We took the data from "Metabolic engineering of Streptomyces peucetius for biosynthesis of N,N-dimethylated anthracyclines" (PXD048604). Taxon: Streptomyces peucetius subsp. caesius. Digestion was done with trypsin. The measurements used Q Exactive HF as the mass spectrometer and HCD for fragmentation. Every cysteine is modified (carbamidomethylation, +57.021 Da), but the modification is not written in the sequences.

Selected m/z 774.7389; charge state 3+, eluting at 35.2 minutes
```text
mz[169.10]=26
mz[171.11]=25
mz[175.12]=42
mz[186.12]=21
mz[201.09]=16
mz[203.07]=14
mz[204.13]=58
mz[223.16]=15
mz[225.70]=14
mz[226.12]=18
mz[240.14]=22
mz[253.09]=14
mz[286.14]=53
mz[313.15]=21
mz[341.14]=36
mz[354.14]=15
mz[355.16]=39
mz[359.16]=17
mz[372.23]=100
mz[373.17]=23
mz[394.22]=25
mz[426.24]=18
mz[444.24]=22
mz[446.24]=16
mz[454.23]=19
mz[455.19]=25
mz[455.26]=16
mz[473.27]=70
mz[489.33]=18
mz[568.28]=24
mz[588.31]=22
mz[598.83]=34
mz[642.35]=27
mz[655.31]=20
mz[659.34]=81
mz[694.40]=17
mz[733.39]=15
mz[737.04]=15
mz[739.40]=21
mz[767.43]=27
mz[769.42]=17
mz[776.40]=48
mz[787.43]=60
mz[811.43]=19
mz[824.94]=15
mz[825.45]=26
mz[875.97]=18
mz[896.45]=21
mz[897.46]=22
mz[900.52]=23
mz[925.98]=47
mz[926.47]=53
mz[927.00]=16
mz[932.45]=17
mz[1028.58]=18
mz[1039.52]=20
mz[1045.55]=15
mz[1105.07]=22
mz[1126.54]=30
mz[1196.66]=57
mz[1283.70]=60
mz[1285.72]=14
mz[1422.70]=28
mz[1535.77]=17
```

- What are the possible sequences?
  * LGDSVTTDHISPAGAIKADTPAGK: 99%

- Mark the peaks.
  {"169.10": "int PA", "171.11": "b2", "186.12": "y2-H2O", "203.07": "int DS", "204.13": "y2", "226.12": "int PAG", "253.09": "int DH", "286.14": "b3", "313.15": "int SPAG", "354.14": "int TDH", "355.16": "b4-H2O", "359.16": "int GDSV", "372.23": "y4", "373.17": "b4", "394.22": "y8++", "454.23": "b5-H2O", "455.19": "int TTDH", "455.26": "y5-H2O", "473.27": "y5", "588.31": "y6", "598.83": "y13++", "642.35": "y14++", "659.34": "y7", "737.04": "y23+++", "767.43": "y16++", "769.42": "y8-H2O", "787.43": "y8", "824.94": "y17++", "825.45": "y17++ isotope", "900.52": "y9", "925.98": "y19++", "1028.58": "y11", "1039.52": "b10", "1105.07": "y23++", "1126.54": "b11", "1196.66": "y13", "1283.70": "y14", "1422.70": "b15", "1535.77": "b16"}